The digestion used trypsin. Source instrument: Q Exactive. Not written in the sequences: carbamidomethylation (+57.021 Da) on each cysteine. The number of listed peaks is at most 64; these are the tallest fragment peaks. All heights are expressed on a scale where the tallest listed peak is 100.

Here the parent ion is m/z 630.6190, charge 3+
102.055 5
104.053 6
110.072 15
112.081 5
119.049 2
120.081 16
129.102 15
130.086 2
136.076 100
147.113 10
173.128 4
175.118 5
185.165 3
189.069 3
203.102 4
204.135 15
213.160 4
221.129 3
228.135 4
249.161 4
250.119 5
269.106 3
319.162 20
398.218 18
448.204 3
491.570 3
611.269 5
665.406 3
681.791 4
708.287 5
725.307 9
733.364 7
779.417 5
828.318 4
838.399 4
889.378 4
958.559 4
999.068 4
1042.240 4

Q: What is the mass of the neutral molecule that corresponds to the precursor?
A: First m/z − 1.00728, then × 3: 1888.835 Da.

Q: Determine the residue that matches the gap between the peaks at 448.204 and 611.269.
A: The spacing of 163.065 matches tyrosine (Y), whose residue mass is 163.063.

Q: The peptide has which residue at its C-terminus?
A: It is lysine (K).

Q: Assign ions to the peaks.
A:
147.113 y1 +K
204.135 y2 +G
319.162 y3 +N[Deamidated]
448.204 y4 +E
611.269 y5 +Y
725.307 y6 +N
838.399 y7 +L
398.218 b3 +LFH
889.378 b8
129.102 y1-18
130.086 y1-17
708.287 y6-17
228.135 internal LN
269.106 internal HM
102.055 immonium E
104.053 immonium M
110.072 immonium H
120.081 immonium F
136.076 immonium Y

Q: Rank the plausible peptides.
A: LFHMSGSEYLNYEN[Deamidated]GK
Estimated probability: 99%
Alternative assignments: none close

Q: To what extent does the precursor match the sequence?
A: The deviation from the calculated m/z of 630.6173 is +2.6 ppm.